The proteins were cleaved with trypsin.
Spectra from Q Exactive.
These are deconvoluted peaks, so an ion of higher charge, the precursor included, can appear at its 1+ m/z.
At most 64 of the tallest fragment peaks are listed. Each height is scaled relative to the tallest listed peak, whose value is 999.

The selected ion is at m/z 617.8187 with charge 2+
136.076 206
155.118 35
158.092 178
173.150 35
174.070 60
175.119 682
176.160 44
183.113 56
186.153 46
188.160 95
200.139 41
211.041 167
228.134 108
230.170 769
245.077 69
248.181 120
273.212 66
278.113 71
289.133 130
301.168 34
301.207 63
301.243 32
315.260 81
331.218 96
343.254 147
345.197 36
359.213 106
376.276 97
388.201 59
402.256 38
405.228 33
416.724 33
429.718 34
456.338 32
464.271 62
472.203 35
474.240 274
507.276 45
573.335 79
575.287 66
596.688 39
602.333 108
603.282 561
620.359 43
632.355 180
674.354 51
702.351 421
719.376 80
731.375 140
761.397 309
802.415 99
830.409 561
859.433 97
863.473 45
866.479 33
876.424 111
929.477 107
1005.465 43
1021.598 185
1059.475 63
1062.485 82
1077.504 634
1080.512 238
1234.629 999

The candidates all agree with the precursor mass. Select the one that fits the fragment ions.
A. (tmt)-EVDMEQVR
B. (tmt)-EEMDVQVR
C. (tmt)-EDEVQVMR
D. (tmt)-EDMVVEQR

Answer: C

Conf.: confident, 99%
Peak labels:
  1234.629 p
  230.170 cleaved tag
  175.119 y1
  603.282 b3
  830.409 b5
  702.351 b4
  761.397 y6
  474.240 b2
  632.355 y5
  158.092 y1-NH3
  289.133 y2-NH3
  876.424 y7
  228.134 internal VQ
  929.477 b6
  359.213 b1
  802.415 a5
  331.218 a1
  245.077 internal DE
  575.287 a3
  388.201 y3-NH3
  674.354 a4
  200.139 internal VQ-CO
  472.203 internal DEVQ
  405.228 y3